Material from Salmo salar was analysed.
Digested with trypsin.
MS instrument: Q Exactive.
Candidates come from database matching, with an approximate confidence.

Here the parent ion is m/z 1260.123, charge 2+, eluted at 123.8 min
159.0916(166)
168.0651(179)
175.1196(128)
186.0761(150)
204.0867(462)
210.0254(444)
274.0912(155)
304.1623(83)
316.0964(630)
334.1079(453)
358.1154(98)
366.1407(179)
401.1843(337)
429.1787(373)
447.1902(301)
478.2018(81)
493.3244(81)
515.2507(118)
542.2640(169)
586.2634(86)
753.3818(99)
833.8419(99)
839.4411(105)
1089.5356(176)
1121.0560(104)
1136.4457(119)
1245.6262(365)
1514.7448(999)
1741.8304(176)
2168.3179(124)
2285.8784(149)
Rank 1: EGM(+15.99)ILAFGGLPGDGVSYSSIEYLK
Conf.: good
Modifications: oxidation on M3; Elemental formula: C114H175N25O37S; Theoretical neutral mass: 2518.2301 Da; Explained intensity: 52%; Bond coverage: 7 of 23; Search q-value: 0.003; Protein: Sex hormone-binding globulin (shbg, A0A1S3N6W1); Protein positions: 340-363; Precursor neutral mass: 2518.231 Da; Order not fixed by the main ion series: E1-M3, L5-F7, G8-L10, P11-D13, G14-V15, S16-Y17, S18-K24
Peak annotations:
ion	m/z
y7	839.44
y9	1089.54
y11	1245.63
y14	1514.74
y17	1741.83
b3	334.11
b4	447.19
b3-18	316.10
b4-18	429.18
b5-18	542.26